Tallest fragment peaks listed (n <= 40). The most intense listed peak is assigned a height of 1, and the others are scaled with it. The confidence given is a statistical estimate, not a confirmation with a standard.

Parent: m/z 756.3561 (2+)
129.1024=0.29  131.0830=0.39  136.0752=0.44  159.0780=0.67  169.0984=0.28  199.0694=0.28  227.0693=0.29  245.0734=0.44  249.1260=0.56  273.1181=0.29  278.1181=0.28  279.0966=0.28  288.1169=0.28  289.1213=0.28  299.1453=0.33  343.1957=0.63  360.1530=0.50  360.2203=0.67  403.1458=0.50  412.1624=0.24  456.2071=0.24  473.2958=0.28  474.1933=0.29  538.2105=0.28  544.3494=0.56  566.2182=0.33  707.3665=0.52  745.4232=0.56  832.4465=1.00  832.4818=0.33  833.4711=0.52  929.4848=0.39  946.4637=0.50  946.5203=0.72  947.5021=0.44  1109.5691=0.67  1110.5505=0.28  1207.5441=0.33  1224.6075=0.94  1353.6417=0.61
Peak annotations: y3 +NVK 360.22; y5 +AL 544.35; y7 +SN 745.42; y8 +S 832.45; y9 +N 946.52; y10 +Y 1109.57; y11 +D 1224.61; y12 +E 1353.64; b2 +SA 159.08; b3 +E 288.12; b4 +D 403.15; b5 +Y 566.22; y1-H2O 129.10; y3-NH3 343.20; y9-NH3 929.48; y11-NH3 1207.54; a2 131.08; int YN 278.12; int SSNA 360.15; Y immonium 136.08
Top hit: SAEDYNSSNALNVK
Confidence: very high, 99%
Also possible: n/a
Chemical formula: C62H98N18O26
Calculated mass: 1510.6900 Da
Explained intensity: 61%
Cleavages seen: 8 of 13
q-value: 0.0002
Protein's organism: Homo sapiens
Residues the ladder does not order: S1-A2, S8-N9, A10-L11, N12-K14

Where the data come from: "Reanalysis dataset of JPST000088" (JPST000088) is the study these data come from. Sample from Homo sapiens. Protein digestion was performed with trypsin. Instrument of acquisition: TripleTOF 5600.